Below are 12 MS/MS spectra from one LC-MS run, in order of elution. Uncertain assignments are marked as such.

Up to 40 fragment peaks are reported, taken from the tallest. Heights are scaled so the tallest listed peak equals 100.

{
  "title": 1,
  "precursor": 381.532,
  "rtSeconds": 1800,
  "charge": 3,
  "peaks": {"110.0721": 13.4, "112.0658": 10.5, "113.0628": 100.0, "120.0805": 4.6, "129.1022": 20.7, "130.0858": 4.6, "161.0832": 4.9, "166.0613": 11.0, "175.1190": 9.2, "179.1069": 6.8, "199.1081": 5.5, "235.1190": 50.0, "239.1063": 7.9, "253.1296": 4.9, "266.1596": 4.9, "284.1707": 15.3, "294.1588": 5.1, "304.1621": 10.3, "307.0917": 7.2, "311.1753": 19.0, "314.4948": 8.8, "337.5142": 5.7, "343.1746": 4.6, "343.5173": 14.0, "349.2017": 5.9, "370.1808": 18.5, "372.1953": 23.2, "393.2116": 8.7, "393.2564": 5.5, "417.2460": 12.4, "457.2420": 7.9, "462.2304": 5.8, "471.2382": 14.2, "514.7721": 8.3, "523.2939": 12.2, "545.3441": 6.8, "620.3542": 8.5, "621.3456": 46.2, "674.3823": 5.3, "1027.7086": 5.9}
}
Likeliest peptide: NPEQEKLER
Certainty: 90%
Ions assigned: y1+ at 175.1190 | y2+ at 304.1621 | y3+ at 417.2460 | y4+ at 545.3441 | y5+ at 674.3823 | y8++ at 514.7721 | y8+++ at 343.5173 | y6-NH3++ at 393.2116 | y7-H2O++ at 457.2420

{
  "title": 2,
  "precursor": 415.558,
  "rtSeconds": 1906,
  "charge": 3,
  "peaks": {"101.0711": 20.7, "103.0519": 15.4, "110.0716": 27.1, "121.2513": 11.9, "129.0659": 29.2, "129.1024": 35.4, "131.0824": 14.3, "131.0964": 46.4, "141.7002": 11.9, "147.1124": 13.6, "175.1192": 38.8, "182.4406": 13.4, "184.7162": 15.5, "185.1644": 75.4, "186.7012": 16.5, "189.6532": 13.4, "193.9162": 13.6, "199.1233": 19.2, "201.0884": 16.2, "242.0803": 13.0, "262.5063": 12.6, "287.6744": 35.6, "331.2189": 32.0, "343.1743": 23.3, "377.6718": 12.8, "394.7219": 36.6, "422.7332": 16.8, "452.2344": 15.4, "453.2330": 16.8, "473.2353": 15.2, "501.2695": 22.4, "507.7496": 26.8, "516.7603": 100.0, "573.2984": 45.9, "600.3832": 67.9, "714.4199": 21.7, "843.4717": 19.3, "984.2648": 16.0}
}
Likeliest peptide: VIEDVDKDRR
Certainty: 99%
Ions assigned: y1+ at 175.1192 | y2+ at 331.2189 | y4++ at 287.6744 | y6++ at 394.7219 | y7++ at 452.2344 | y8++ at 516.7603 | y9++ at 573.2984 | y8-H2O++ at 507.7496 | a2+ at 185.1644

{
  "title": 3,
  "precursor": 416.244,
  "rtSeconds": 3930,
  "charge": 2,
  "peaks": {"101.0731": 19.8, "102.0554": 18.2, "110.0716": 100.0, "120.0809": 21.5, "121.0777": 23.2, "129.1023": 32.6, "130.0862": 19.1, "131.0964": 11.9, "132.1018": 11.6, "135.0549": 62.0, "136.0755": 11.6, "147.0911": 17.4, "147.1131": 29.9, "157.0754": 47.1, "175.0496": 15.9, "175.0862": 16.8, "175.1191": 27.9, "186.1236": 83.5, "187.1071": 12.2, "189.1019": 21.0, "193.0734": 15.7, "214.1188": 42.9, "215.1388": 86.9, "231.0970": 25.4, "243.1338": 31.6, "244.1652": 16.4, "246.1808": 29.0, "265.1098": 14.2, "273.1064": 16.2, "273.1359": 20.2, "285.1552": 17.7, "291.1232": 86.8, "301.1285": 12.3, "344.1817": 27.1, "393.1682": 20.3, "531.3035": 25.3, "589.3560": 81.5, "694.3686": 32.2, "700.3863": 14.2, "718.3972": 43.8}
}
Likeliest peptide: LETEIVK
Certainty: 98%
Ions assigned: y1+ at 147.1131 | y2+ at 246.1808 | y5+ at 589.3560 | y6+ at 718.3972 | b2+ at 243.1338 | b3+ at 344.1817 | y1-H2O+ at 129.1023 | y1-NH3+ at 130.0862 | y6-H2O+ at 700.3863 | a2+ at 215.1388 | imm E at 102.0554

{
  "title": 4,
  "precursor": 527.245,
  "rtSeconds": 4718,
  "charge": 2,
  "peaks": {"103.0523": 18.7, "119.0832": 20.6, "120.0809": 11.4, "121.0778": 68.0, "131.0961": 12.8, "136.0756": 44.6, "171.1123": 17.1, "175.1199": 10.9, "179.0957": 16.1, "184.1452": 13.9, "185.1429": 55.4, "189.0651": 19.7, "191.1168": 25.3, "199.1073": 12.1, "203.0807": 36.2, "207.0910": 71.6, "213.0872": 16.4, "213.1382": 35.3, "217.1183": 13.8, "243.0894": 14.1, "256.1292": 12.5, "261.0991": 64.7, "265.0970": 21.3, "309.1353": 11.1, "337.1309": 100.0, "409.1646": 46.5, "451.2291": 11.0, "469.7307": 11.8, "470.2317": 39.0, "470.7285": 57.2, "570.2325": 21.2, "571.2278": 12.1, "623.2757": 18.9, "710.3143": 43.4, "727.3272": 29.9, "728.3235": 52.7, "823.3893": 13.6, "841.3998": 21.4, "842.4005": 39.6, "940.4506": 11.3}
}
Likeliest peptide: ETISGDEFR
Certainty: 45%
Close rivals: ETLSGDEFR (confidence 45%)
Ions assigned for the first candidate: y1+ at 175.1199 | y3+ at 451.2291 | y5+ at 623.2757 | y6+ at 710.3143 | y7+ at 823.3893 | b2-H2O+ at 213.0872 | b5-H2O+ at 470.2317 | imm F at 120.0809

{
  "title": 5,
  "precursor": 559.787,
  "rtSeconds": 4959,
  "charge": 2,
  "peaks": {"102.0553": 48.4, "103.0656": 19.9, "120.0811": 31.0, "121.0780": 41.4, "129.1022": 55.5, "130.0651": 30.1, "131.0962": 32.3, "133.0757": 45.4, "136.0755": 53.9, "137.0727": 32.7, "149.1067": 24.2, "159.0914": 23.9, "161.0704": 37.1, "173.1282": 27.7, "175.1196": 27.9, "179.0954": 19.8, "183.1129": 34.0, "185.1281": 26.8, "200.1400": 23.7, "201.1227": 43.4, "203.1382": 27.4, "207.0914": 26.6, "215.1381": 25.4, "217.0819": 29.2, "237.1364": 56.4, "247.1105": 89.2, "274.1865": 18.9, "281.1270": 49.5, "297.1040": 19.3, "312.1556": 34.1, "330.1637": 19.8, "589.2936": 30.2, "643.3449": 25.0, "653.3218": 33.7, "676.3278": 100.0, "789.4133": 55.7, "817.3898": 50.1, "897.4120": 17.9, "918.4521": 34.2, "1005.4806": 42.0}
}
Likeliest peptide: LSELSADEVR
Certainty: 99%
Ions assigned: y1+ at 175.1196 | y2+ at 274.1865 | y5+ at 589.2936 | y6+ at 676.3278 | y7+ at 789.4133 | y8+ at 918.4521 | y9+ at 1005.4806 | b2+ at 201.1227 | b3+ at 330.1637 | b2-H2O+ at 183.1129 | b3-H2O+ at 312.1556 | a2+ at 173.1282 | imm E at 102.0553

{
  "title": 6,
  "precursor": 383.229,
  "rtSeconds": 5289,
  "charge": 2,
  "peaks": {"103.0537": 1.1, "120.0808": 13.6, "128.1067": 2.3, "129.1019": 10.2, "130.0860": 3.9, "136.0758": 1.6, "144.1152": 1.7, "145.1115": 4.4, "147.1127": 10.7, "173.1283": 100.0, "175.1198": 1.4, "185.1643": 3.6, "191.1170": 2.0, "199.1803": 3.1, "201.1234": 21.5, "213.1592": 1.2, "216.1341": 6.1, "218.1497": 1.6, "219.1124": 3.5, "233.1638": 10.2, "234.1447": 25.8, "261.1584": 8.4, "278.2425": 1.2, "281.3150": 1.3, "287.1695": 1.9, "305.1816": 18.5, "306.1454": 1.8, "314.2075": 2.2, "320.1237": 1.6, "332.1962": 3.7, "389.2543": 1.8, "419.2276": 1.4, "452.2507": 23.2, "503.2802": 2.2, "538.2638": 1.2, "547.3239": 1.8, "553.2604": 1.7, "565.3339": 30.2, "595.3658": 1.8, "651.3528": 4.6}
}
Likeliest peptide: SLIFASK
Certainty: 99%
Ions assigned: y1+ at 147.1127 | y2+ at 234.1447 | y3+ at 305.1816 | y4+ at 452.2507 | y5+ at 565.3339 | b2+ at 201.1234 | b3+ at 314.2075 | y1-H2O+ at 129.1019 | y1-NH3+ at 130.0860 | y2-H2O+ at 216.1341 | y3-H2O+ at 287.1695 | y5-H2O+ at 547.3239 | a2+ at 173.1283 | internal FA-CO at 191.1170 | internal FA at 219.1124 | internal IF-CO at 233.1638 | internal IF at 261.1584 | internal FAS at 306.1454 | internal IFA at 332.1962 | internal IFAS at 419.2276 | imm F at 120.0808

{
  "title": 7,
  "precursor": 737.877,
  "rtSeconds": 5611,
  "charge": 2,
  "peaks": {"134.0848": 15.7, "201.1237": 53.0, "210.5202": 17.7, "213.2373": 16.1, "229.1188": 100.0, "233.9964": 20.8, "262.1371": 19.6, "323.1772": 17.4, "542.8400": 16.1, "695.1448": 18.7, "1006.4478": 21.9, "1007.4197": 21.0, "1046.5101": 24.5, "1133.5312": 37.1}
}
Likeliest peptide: VEISSAEQQLQDK
Certainty: 90%
Ions assigned: y2+ at 262.1371 | y9+ at 1046.5101 | y10+ at 1133.5312 | b2+ at 229.1188 | a2+ at 201.1237

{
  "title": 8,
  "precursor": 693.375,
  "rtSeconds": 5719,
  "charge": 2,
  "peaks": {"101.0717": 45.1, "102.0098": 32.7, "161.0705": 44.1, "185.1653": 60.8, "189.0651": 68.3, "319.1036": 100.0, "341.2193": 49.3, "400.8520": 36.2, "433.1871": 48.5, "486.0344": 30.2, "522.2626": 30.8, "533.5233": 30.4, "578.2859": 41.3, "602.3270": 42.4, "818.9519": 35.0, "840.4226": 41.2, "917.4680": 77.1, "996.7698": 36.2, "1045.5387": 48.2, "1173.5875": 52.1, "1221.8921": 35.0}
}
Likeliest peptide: VIQQSVENELAR
Certainty: 90%
Ions assigned: y5+ at 602.3270 | y8+ at 917.4680 | y9+ at 1045.5387 | y10+ at 1173.5875 | b3+ at 341.2193 | a2+ at 185.1653 | imm Q at 101.0717

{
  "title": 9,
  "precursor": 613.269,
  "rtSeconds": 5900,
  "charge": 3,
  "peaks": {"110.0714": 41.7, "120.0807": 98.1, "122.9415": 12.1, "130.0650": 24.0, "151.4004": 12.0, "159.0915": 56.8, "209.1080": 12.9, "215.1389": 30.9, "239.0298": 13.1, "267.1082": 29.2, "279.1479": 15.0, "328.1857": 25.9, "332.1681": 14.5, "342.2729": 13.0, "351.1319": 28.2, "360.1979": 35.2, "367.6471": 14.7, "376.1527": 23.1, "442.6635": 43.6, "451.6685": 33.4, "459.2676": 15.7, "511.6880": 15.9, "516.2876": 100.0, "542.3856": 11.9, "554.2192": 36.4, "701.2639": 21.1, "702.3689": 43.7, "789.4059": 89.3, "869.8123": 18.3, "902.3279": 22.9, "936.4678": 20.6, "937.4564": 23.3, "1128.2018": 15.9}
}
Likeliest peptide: HETADM[+15.9949]NSFSWGVANR
Certainty: 99%
Ions assigned: y3+ at 360.1979 | y4+ at 459.2676 | y5+ at 516.2876 | y6+ at 702.3689 | y7+ at 789.4059 | y8+ at 936.4678 | b2+ at 267.1082 | b5+ at 554.2192 | b6++ at 351.1319 | b8+ at 902.3279 | b8++ at 451.6685 | b8-H2O++ at 442.6635 | imm H at 110.0714 | imm F at 120.0807 | imm W at 159.0915

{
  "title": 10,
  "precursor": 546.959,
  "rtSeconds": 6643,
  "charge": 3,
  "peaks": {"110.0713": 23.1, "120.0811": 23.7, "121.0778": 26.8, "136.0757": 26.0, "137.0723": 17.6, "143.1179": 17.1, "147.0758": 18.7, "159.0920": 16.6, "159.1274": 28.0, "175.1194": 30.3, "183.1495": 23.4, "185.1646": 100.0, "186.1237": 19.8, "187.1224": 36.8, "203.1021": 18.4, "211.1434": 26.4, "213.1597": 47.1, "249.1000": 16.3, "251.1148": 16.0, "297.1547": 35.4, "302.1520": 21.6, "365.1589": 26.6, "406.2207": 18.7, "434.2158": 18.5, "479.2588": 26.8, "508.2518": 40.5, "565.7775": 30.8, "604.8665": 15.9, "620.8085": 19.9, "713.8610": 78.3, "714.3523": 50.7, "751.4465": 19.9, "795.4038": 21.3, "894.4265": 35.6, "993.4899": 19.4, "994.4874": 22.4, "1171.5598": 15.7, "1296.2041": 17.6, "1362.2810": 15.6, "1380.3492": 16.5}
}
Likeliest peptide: VLPAQHVDTGLGFER
Certainty: 90%
Ions assigned: y1+ at 175.1194 | y4+ at 508.2518 | y8+ at 894.4265 | y9+ at 993.4899 | y10++ at 565.7775 | y13++ at 713.8610 | b2+ at 213.1597 | y11-H2O++ at 620.8085 | a2+ at 185.1646 | internal LP-CO at 183.1495 | internal LP at 211.1434 | internal PAQ at 297.1547 | internal PAQH at 434.2158 | imm H at 110.0713 | imm F at 120.0811 | y9+ M+1 at 994.4874

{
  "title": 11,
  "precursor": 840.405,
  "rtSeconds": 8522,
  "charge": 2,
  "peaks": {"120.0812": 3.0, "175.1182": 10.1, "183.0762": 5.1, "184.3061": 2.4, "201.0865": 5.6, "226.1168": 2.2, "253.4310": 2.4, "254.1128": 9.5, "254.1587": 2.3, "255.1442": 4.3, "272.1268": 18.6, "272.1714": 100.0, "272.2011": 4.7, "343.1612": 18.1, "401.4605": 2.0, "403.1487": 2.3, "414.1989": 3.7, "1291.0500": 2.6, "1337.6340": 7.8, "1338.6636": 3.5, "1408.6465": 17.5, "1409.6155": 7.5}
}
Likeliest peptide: [+42.0106]-ASAAANDDFFLKDPR
Certainty: 90%
Ions assigned: y1+ at 175.1182 | y2+ at 272.1714 | y11+ at 1337.6340 | b2+ at 201.0865 | b3+ at 272.1268 | b4+ at 343.1612 | b5+ at 414.1989 | b13+ at 1408.6465 | y2-H2O+ at 254.1587 | y2-NH3+ at 255.1442 | b2-H2O+ at 183.0762 | b3-H2O+ at 254.1128 | imm F at 120.0812

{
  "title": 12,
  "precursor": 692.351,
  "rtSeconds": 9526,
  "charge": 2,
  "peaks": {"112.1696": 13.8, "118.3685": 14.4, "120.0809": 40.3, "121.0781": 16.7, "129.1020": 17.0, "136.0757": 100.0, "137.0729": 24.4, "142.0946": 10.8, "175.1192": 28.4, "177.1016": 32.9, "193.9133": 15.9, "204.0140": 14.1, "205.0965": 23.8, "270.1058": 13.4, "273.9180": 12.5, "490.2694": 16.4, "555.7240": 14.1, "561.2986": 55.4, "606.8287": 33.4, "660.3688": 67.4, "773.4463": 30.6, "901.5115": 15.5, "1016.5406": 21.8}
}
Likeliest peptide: GFYDQLVATVDR
Certainty: 99%
Ions assigned: y1+ at 175.1192 | y4+ at 490.2694 | y5+ at 561.2986 | y6+ at 660.3688 | y7+ at 773.4463 | y8+ at 901.5115 | y9+ at 1016.5406 | b2+ at 205.0965 | a2+ at 177.1016 | imm F at 120.0809 | imm Y at 136.0757

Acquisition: Biological source: Physcomitrium patens. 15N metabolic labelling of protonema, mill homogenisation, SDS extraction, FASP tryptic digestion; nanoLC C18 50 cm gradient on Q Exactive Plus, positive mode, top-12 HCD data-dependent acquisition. Sample conditions: material: protonema; treatment: high light; time: 1 h; mixed genotypes: wild type background (plastid roGFP2 sensor line) and gr1 knockout. Protease: trypsin. Fragmentation method: HCD.